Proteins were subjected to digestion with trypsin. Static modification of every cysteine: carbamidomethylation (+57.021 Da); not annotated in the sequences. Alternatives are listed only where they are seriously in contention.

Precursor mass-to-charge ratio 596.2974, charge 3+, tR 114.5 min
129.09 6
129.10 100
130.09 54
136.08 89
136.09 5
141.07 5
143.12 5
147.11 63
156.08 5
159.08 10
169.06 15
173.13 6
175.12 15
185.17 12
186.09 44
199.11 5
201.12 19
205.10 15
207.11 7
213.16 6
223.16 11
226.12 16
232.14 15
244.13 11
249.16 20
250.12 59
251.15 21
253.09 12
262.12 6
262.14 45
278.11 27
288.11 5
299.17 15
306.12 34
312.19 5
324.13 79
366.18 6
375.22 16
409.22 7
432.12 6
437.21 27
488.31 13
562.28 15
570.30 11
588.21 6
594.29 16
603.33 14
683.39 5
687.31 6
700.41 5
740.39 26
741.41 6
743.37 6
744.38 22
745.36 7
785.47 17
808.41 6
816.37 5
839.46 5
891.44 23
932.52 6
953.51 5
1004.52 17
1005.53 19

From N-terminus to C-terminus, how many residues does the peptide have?
Number of residues: 15.

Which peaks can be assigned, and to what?
147.11 (y1 +K), 262.14 (y2 +D), 375.22 (y3 +L), 488.31 (y4 +L), 603.33 (y5 +D), 740.39 (y6 +H), 839.46 (y7 +V), 953.51 (y8 +N), 324.13 (b3 +GEH), 437.21 (b4 +L), 687.31 (b6 +YS), 129.10 (y1-H2O), 130.09 (y1-NH3), 244.13 (y2-H2O), 169.06 (b2-H2O), 306.12 (b3-H2O), 816.37 (b7-H2O), 159.08 (a2), 409.22 (a4), 223.16 (internal-HL-CO), 251.15 (internal-HL), 253.09 (internal-HD), 262.12 (internal-FN), 366.18 (internal-HDL), 136.08 (immonium Y)

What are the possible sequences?
1. GEHLYSFNVHDLLDK [99%]

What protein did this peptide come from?
Fumarate reductase flavoprotein subunit (F7218_00440, A0A7K1NYS9, Helicobacter pylori), residues 689 to 703 (other genes whose proteins hold it: 6).

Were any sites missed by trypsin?
No missed cleavages.